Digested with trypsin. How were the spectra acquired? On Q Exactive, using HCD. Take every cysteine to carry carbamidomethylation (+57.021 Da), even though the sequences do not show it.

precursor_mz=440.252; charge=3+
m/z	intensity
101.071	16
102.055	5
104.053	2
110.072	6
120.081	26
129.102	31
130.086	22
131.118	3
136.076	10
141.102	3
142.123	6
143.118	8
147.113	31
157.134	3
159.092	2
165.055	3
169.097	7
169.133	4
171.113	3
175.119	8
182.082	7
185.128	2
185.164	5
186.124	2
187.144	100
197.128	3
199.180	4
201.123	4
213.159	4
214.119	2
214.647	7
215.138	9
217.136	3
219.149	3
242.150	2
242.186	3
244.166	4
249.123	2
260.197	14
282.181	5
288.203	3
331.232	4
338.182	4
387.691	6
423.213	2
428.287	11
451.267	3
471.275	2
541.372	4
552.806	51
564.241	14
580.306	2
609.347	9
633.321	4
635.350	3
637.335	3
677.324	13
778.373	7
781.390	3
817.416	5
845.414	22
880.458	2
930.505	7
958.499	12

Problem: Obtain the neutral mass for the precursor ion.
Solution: 1317.734 Da, the result of (m/z minus 1.00728) times 3.

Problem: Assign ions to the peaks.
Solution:
- 147.113: y1 +K
- 260.197: y2 +L
- 331.232: y3 +A
- 428.287: y4 +P
- 214.647: y4²⁺
- 541.372: y5 +L
- 471.275: y8²⁺ +RED
- 552.806: y9²⁺ +Y
- 609.347: y10²⁺ +I
- 215.138: b2 +TI
- 778.373: b6
- 129.102: y1-H2O
- 130.086: y1-NH3
- 242.186: y2-H2O
- 197.128: b2-H2O
- 187.144: a2
- 141.102: internal PA-CO
- 157.134: internal AL-CO
- 169.097: internal PA
- 185.128: internal AL
- 282.181: internal LPA
- 564.241: internal YRED
- 102.055: E immonium
- 136.076: Y immonium

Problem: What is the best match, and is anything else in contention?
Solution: TIYREDLPALK (prob. 99%)

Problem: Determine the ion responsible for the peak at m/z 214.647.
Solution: Peak at m/z 214.647, assigned y4²⁺: the last 4 residues (PALK), charge 2+.